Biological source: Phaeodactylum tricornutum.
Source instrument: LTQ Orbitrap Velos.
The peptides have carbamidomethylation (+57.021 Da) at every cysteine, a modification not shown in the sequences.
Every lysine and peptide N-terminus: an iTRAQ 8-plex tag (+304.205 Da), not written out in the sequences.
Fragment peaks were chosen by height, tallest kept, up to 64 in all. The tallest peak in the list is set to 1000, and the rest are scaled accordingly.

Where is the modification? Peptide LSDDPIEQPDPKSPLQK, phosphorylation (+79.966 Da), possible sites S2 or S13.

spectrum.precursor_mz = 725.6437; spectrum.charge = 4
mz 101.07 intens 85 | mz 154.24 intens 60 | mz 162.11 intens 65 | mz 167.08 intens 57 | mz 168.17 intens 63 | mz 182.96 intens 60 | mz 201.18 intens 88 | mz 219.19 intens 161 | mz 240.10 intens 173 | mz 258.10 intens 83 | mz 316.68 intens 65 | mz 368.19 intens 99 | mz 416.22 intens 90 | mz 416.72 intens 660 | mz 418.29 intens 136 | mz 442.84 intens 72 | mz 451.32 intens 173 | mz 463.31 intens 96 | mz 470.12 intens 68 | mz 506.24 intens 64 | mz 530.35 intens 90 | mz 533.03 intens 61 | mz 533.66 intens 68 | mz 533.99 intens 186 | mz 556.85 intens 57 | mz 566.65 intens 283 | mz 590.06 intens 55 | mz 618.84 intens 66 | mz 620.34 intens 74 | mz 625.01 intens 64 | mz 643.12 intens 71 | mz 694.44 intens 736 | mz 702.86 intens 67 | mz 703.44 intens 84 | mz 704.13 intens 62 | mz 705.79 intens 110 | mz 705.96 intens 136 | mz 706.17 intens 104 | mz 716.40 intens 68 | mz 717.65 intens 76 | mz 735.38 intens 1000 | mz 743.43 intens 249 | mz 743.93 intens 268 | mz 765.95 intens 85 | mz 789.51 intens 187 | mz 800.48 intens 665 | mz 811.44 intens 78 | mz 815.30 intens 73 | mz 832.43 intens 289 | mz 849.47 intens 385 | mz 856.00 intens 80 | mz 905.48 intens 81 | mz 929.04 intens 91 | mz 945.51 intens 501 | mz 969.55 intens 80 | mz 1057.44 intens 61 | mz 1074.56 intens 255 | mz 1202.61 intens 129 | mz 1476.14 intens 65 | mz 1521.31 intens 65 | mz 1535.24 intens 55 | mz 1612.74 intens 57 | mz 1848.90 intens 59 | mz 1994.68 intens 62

A fit to b4+ at 735.38, y9++ at 849.47 and b6+ at 945.51 is obtained with S13 and not with S2. It is on S13, making the peptide LSDDPIEQPDPKS(+79.97)PLQK.

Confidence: secure
Peak identities: immonium Q (101.07), int EQ-H2O (240.10), int EQ (258.10), b1+ (418.29), y1+ (451.32), int PK (530.35), y9+++ (566.65), y7-H3PO4++ (694.44), b4+ (735.38), y7++ (743.43), y7++ iso1 (743.93), y4+ (789.51), y9-H3PO4++ (800.48), b5+ (832.43), y9++ (849.47), y11-H3PO4++ (929.04), b6+ (945.51), b7+ (1074.56), b8+ (1202.61)